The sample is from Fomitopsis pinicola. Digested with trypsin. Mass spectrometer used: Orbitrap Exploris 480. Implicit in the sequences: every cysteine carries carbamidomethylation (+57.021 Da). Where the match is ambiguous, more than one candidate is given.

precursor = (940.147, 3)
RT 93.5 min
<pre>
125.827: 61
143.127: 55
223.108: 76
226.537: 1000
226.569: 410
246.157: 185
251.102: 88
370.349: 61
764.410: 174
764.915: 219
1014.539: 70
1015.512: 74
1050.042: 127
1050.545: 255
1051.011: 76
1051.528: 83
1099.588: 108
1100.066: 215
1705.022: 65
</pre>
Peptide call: SYEQIVANSALDPSRDSLADIVLDAR [60%]
Neutral mass: 2817.419 Da
Peak annotations: 246.157 -> y2 +AR; 764.410 -> y14++; 1014.539 -> y19++; 1050.042 -> y20++ +A; 1099.588 -> y21++ +V; 251.102 -> b2 +SY; 223.108 -> a2; 764.915 -> y14++ isotope; 1050.545 -> y20++ isotope